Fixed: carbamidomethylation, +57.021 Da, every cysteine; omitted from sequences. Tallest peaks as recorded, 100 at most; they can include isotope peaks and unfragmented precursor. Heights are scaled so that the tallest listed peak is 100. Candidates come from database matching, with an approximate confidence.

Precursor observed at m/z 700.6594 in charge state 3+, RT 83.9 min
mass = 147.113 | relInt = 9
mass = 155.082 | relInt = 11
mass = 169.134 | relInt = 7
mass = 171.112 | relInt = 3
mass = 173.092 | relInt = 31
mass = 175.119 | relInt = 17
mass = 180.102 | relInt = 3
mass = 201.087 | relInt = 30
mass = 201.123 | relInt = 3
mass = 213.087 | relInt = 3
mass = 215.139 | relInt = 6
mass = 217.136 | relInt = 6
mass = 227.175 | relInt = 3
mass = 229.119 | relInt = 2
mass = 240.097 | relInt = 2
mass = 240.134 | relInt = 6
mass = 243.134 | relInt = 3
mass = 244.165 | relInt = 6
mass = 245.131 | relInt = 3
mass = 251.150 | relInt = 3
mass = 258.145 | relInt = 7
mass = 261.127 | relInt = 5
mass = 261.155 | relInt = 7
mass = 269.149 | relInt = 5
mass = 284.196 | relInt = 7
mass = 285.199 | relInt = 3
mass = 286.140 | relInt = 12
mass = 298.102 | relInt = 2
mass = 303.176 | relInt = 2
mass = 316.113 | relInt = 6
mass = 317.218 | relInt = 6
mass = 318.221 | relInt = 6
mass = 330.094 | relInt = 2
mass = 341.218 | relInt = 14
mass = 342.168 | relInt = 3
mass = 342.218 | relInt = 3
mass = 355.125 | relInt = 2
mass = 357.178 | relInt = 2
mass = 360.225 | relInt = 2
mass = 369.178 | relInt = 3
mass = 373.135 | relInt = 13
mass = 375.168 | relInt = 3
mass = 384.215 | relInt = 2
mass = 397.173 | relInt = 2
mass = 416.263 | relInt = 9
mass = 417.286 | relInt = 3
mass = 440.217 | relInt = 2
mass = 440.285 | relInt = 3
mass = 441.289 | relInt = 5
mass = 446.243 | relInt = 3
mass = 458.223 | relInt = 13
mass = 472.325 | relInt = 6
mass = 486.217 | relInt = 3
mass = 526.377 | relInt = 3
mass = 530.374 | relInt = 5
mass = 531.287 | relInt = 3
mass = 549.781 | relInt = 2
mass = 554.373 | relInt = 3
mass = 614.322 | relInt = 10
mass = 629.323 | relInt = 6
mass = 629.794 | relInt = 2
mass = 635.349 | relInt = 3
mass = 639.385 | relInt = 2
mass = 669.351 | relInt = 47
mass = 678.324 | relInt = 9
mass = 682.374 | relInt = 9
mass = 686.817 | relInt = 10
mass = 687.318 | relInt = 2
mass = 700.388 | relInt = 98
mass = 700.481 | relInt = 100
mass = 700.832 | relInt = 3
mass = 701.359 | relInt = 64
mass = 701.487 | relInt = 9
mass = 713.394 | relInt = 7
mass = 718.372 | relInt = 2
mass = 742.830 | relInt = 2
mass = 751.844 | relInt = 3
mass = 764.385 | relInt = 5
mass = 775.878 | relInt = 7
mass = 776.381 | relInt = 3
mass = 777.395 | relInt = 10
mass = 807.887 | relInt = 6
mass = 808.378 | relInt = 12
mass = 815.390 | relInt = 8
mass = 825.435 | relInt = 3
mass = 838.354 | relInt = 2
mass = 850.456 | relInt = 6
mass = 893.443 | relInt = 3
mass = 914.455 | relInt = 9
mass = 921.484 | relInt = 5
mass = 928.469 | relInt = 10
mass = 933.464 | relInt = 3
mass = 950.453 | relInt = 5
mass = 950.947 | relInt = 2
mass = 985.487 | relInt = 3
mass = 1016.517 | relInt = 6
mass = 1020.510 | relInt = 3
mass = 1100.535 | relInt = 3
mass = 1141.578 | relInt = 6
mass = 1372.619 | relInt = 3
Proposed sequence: AEDGILENGTDAHVM(+15.99)DLQR - 99%
Modified residues: oxidation on M15; Monoisotopic mass: 2098.9589 Da; Share of listed intensity explained: 31%; Bond coverage: 15 of 18; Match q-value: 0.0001; Precursor neutral mass: 2098.956 Da; Order taken from the database: A1-E2, L6-E7, G9-T10
Peak labels: a2+ = 173.092; y1+ = 175.119; b2+ = 201.087; internal-GIL = 284.196; internal-GIL isotope = 285.199; internal-DGI = 286.140; b3-H2O+ = 298.102; y2+ = 303.176; b3+ = 316.113; b4-H2O+ = 355.125; internal-LEN = 357.178; b4+ = 373.135; y3+ = 416.263; a5+ = 458.223; b5+ = 486.217; y4+ = 531.287; y5-CH4SO+ = 614.322; y11++ = 629.794; y5+ = 678.324; y12++ = 686.817; y12++ isotope = 687.318; y6-CH4SO+ = 713.394; y13-NH3++ = 742.830; y14-CH4SO++ = 775.878; y14-CH4SO++ isotope = 776.381; y6+ = 777.395; y14++ = 807.887; y7-CH4SO+ = 850.456; y7+ = 914.455; y8-CH4SO+ = 921.484; y17++ = 950.453; y17++ isotope = 950.947; y8+ = 985.487; y9+ = 1100.535; y12+ = 1372.619
Probable co-eluting peptide: IM(+15.99)NVIGEPIDER, 2+, precursor 701.36. Ions: b2+ = 261.127; b3+ = 375.168; y5+ = 629.323; y7+ = 815.390; y8+ = 928.469; y10+ = 1141.578

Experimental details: Organism(s): Mus musculus. Sample details: material: whole brain lysate immunoprecipitate; treatment: anti-Gαo IP, GTPγS; dose: 100 µM nucleotide; extract: gel plug in-gel tryptic digest. Protease for the digest: trypsin. The instrument was Q Exactive Plus, and the fragmentation method was HCD.